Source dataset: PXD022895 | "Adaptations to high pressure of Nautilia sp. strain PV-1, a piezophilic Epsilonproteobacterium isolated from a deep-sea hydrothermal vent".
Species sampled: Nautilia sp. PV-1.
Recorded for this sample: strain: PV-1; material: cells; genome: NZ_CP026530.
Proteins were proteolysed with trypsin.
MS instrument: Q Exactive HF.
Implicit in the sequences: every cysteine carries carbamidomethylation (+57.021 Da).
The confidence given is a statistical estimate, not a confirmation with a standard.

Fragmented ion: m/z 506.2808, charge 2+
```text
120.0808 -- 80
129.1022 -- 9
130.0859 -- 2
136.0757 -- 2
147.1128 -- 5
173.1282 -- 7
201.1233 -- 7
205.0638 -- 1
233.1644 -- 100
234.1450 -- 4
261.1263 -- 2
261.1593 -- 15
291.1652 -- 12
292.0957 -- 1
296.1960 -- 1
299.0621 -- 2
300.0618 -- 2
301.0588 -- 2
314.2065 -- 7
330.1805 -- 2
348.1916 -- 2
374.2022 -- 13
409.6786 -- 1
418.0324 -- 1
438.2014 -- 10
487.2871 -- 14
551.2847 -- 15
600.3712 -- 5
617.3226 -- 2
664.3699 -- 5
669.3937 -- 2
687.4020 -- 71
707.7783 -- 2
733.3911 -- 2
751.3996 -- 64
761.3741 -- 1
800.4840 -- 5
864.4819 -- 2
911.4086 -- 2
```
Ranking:
1) FISILM[Oxidation]GSK: 99%
Modified residues: oxidation on M6; Elemental formula: C46H78N10O13S; Mass error: -0.0 ppm; Share of listed intensity explained: 96%; Backbone bonds with an ion: 8 of 8; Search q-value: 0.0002; Protein: N5-carboxyaminoimidazole ribonucleotide mutase (purE, B9L665)
Assigned peaks: 120.0808 [immonium F], 129.1022 [y1-H2O], 130.0859 [y1-NH3], 147.1128 [y1], 173.1282 [int(IS-CO)], 201.1233 [int(IS)], 205.0638 [int(M[Oxidation]G)], 233.1644 [a2], 234.1450 [y2], 261.1263 [int(LM[Oxidation])], 261.1593 [b2], 291.1652 [y3], 292.0957 [int(M[Oxidation]GS)], 296.1960 [int(ISI-H2O)], 314.2065 [int(ISI)], 330.1805 [b3-H2O], 348.1916 [b3], 374.2022 [y4-CH4SO], 438.2014 [y4], 487.2871 [y5-CH4SO], 551.2847 [y5], 600.3712 [y6-CH4SO], 664.3699 [y6], 687.4020 [y7-CH4SO], 733.3911 [y7-H2O], 751.3996 [y7], 800.4840 [y8-CH4SO], 864.4819 [y8]